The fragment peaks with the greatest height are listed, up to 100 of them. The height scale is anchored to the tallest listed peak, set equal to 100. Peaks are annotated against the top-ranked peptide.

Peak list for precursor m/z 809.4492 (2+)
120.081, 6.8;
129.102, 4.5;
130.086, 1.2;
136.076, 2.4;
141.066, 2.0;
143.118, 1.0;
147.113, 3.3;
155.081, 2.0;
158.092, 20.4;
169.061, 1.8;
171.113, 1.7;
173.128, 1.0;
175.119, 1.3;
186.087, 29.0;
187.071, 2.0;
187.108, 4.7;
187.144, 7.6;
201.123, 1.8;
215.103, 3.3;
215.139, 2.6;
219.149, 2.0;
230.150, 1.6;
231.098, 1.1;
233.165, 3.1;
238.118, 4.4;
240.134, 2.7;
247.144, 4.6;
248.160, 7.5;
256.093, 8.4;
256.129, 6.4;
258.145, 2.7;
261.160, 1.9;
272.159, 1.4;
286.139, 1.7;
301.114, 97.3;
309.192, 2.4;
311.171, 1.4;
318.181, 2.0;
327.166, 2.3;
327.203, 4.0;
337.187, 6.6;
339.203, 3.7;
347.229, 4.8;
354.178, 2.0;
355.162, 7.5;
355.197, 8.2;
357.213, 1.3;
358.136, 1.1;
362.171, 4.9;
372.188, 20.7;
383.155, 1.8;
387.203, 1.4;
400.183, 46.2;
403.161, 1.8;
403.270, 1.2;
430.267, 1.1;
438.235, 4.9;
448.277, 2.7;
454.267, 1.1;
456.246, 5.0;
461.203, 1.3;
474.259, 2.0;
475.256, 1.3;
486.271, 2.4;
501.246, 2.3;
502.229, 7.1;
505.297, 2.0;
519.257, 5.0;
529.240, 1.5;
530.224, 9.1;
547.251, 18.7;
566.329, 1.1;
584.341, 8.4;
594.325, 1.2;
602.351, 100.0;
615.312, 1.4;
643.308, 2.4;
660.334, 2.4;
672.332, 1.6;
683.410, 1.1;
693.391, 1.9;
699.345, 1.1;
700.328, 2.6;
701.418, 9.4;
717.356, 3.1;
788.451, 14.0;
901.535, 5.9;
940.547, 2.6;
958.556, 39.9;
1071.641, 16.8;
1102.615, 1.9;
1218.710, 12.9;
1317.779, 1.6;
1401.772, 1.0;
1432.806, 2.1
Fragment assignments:
602.35,y6
301.11,b3
400.18,b4
958.56,y10
186.09,b2
372.19,a4
158.09,a2
547.25,b5
1071.64,y11
788.45,y8
1218.71,y12
701.42,y7
584.34,y6-H2O
355.20,internal VPGT
248.16,y2
120.08,imm F
256.13,internal PGT
901.54,y9
456.25,internal PGTVT
519.26,a5
362.17,internal DVF
347.23,y3
187.11,internal SV
247.14,internal VF
129.10,y1-H2O
238.12,internal PGT-H2O
147.11,y1
215.10,internal DV
717.36,b7
233.17,internal FI-CO
240.13,internal GLS-H2O
258.15,internal GLS
448.28,y4
940.55,y10-H2O
660.33,b6
1432.81,y14
219.15,internal VF-CO
187.07,internal AD
505.30,y5
155.08,internal PG
318.18,internal FIG
261.16,internal FI
201.12,internal LS
286.14,internal ADV
171.11,internal IG
1317.78,y13
230.15,y2-H2O
529.24,b5-H2O
357.21,internal GLSV
475.26,internal DVFI
130.09,y1-NH3
699.35,b7-H2O
683.41,y7-H2O
430.27,y4-H2O
173.13,internal LS-CO
143.12,internal IG-CO
Suggested sequence: (+57.02)-GADVFIGLSVPGTVTK, probability 65%
Observed mass: 1616.884 Da

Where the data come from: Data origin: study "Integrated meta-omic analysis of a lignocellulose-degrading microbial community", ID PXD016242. Sample details: organism: SEM1b microbial consortium (Ruminiclostridium thermocellum, Coprothermobacter proteolyticus, Methanothermobacter thermautotrophicus and others); material: cells from culture; medium: spruce cellulose medium; time: 23 h. The protease here was trypsin. Precursors were fragmented using HCD; instrument: Q Exactive.